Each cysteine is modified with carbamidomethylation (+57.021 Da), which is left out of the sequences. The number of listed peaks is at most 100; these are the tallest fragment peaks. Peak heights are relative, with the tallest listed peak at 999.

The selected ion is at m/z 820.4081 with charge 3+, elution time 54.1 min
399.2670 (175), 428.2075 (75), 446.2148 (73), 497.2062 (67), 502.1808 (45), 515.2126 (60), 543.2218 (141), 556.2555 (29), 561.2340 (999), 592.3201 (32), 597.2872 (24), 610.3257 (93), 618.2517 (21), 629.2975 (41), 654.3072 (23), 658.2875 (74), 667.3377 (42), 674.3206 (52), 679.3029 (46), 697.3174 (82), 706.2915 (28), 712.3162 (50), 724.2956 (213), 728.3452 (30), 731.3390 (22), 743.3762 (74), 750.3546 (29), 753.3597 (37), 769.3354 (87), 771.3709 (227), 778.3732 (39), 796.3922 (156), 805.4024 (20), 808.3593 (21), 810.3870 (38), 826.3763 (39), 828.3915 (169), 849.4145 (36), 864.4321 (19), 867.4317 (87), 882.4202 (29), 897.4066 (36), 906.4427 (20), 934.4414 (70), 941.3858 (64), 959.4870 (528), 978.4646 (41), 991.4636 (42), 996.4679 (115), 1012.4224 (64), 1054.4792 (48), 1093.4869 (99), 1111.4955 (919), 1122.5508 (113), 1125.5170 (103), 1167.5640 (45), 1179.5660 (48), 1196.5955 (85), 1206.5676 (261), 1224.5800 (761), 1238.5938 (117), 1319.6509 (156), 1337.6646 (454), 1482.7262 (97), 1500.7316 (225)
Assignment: VAGDGPLGEAEDLLYPGGSFDPLGL
Reliability: fairly high
Other contenders: nothing close
Formula: C111H167N25O38
Precursor mass error: +4.9 ppm
Matched intensity: 67%
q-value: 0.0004
Measured neutral mass: 2458.202 Da
Cleavage: one end was not made by the enzyme
Matched peaks: 561.2340 = internal-PGGSFD, 1111.4955 = b12, 1224.5800 = b13, 959.4870 = y10, 1337.6646 = b14, 1206.5676 = b13-H2O, 1500.7316 = b15, 399.2670 = y4, 796.3922 = b9, 1319.6509 = b14-H2O, 996.4679 = b11, 1122.5508 = y11, 1093.4869 = b12-H2O, 1482.7262 = b15-H2O, 610.3257 = b7, 867.4317 = b10, 667.3377 = b8, 978.4646 = b11-H2O, 778.3732 = b9-H2O, 849.4145 = b10-H2O, 597.2872 = internal-PLGEAE, 805.4024 = y8

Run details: Sampled organism(s): Arabidopsis thaliana. The sample: strain: Col-0; time: 2.5 weeks growth; medium: soil, 16 hour photoperiod. Cleaved with trypsin. Acquisition instrument: Q Exactive.